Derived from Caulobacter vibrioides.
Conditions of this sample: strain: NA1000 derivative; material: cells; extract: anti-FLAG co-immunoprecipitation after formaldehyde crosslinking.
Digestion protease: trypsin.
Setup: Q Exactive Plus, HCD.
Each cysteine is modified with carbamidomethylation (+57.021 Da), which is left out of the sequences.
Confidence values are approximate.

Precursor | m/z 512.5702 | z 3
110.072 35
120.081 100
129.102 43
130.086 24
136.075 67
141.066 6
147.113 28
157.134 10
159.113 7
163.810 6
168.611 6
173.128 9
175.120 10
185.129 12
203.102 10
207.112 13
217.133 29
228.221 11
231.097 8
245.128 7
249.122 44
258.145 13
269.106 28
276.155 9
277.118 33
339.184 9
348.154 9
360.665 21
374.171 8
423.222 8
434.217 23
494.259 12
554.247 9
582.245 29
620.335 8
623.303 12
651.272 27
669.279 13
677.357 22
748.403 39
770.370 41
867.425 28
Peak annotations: Imm-H (110.07), Imm-F (120.08), y1-H2O (129.10), y1-NH3 (130.09), y1 (147.11), int(PF-CO) (217.13), int(PF) (245.13), int(FE-CO) (249.12), y2-H2O (258.15), b2 (269.11), y2 (276.16), int(FE) (277.12), int(FEA) (348.15), int(PFE) (374.17), y3 (423.22), y7^2+ (434.22), y4 (494.26), a6 (554.25), b6 (582.25), y5 (623.30), b7-H2O (651.27), b7 (669.28), y6 (770.37), y7 (867.43)
Peptide: HMQGGASPFEAFEK - secure, 99%
Modifications: none; Chemical formula: C68H98N18O21S; Mass error: +0.9 ppm; Share of listed intensity explained: 69%; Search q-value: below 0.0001; Protein: Signal peptide peptidase A (sppA, A0A0H3C8B4); Location: 529-542; Species: Caulobacter vibrioides; Order taken from the database: H1-M2, Q3-A6